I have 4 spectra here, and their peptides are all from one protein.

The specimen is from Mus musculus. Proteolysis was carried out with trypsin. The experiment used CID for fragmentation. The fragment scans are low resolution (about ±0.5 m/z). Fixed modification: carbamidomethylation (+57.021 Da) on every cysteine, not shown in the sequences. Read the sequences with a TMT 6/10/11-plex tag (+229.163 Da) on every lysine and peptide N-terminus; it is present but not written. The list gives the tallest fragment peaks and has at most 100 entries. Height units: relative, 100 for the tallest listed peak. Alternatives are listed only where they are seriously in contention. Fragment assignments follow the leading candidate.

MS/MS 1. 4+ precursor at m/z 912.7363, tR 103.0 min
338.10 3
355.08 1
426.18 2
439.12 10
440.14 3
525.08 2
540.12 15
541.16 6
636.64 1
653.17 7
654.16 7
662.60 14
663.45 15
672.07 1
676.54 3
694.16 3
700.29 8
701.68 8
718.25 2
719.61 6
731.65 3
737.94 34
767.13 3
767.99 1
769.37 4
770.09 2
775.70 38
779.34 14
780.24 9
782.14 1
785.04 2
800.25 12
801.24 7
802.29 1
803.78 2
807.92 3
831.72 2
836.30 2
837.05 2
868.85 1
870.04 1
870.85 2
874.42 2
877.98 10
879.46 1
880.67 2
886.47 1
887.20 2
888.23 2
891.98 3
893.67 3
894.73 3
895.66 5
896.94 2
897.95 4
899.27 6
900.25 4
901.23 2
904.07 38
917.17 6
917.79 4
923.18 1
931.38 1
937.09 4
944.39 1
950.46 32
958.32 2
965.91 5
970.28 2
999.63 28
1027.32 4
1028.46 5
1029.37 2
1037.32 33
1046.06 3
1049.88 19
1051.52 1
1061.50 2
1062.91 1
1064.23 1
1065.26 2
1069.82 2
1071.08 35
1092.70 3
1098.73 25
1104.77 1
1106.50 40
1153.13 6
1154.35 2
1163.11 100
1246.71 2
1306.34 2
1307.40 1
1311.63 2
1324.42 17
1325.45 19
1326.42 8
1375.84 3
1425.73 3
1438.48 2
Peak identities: y2 at 338.10, y3 at 439.12, y3 isotope at 440.14, y4 at 540.12, y4 isotope at 541.16, y5 at 653.17, y12++ at 662.60, b4-H2O at 700.29, b10++ at 701.68, y14++ at 775.70, b12++ at 779.34, y6 at 800.25, y6 isotope at 801.24, b13++ at 807.92, y7 at 899.27, y7 isotope at 900.25, y9 at 1027.32, y22++ at 1046.06, b20++ at 1049.88, b21++ at 1106.50, b22++ at 1163.11, y12 at 1324.42
Best match: VYLLPDGREEGVGGSGGGPALLPAEGAVFLTTYR (prob. 0.99)

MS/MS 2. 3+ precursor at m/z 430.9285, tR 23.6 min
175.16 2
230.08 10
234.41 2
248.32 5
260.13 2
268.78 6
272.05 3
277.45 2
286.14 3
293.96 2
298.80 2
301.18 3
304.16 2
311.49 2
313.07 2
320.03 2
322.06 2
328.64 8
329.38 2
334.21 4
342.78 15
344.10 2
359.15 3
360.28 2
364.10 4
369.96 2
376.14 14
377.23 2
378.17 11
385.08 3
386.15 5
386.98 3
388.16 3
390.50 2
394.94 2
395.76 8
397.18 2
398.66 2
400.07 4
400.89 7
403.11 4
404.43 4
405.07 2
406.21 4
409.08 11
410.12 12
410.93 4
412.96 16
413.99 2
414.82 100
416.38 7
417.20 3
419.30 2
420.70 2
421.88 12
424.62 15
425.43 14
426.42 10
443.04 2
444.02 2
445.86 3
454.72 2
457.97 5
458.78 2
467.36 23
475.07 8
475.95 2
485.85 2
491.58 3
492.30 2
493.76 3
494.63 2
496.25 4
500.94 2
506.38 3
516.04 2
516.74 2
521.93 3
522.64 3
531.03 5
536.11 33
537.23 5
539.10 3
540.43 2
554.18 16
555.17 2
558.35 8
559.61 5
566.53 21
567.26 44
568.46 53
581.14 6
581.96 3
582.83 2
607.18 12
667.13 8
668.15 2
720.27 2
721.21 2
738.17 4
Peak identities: b4++ at 342.78, y1 at 376.14, y1 isotope at 377.23, b5++ at 378.17, b1 at 386.15, y5++ at 424.62, y2 at 536.11, y2 isotope at 537.23, b3-NH3 at 554.18, b3-NH3 isotope at 555.17, y3 at 607.18
Best match: RGQLACK (prob. 0.95)

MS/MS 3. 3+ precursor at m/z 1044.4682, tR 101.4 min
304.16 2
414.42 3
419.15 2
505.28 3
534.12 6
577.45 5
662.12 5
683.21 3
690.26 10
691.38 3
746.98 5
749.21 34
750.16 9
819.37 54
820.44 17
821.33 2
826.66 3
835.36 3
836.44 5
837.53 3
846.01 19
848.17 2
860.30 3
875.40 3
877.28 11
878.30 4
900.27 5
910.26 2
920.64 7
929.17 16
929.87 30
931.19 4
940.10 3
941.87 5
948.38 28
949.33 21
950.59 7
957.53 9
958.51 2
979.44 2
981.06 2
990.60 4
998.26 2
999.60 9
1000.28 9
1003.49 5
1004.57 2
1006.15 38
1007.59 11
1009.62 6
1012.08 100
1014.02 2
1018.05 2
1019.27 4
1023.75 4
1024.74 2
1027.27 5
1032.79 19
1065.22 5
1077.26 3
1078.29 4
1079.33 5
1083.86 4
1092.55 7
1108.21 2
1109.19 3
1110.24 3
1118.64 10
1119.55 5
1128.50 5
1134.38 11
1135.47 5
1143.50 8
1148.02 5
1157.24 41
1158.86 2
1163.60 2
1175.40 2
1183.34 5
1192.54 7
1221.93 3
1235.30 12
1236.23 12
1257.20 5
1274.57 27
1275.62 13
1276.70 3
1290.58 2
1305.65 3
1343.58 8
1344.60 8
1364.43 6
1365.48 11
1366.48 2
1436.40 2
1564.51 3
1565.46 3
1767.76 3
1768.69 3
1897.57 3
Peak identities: y2 at 304.16, y3 at 419.15, y4 at 534.12, y5 at 662.12, b4 at 690.26, b4 isotope at 691.38, y6 at 749.21, y6 isotope at 750.16, b5 at 819.37, b14-H3PO4++ at 835.36, y15++ at 846.01, y7-NH3 at 860.30, b14-H2O++ at 875.40, y7 at 877.28, y7 isotope at 878.30, y16++ at 929.17, y8 at 948.38, y8 isotope at 949.33, b16-H3PO4++ at 950.59, b16++ at 999.60, b7 at 1003.49, b7 isotope at 1004.57, y18++ at 1007.59, parent-H3PO4+++ at 1012.08, y9 at 1077.26, b18++ at 1092.55, b8 at 1118.64, b8 isotope at 1119.55, y10 at 1134.38, y10 isotope at 1135.47, y21++ at 1157.24, y11 or b21++ at 1235.30, b10 at 1274.57, b10 isotope at 1275.62, b22-H2O++ at 1290.58, b11-H3PO4 at 1343.58, b11-H3PO4 isotope at 1344.60, y12 at 1364.43, b24-H3PO4++ at 1365.48, b14 at 1767.76, b14 isotope at 1768.69
Best match: ALYLEPSDGVS(ph)PTQETGEAQSQDDER (prob. 0.95)

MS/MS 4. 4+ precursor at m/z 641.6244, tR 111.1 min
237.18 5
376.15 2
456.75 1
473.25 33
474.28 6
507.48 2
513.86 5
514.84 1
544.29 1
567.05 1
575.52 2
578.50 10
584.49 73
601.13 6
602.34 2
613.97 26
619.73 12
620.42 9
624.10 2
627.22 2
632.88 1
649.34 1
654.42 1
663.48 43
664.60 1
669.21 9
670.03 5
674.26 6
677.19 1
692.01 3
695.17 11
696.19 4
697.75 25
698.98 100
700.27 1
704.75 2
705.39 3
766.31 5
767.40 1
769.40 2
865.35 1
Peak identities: y2++ at 237.18, y1 at 376.15, y2 at 473.25, y2 isotope at 474.28, b9++ at 578.50, y10++ at 584.49, y4 at 601.13, b10++ or b4 at 613.97, y11++ at 619.73, b11++ at 663.48, y12++ at 669.21, b12++ at 698.98, y13++ at 704.75
Best match: GVIDLAEVEAVAPGTPTIGAPK (prob. 0.99)

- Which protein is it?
  Myotubularin-related protein 5 (Sbf1, Q6ZPE2).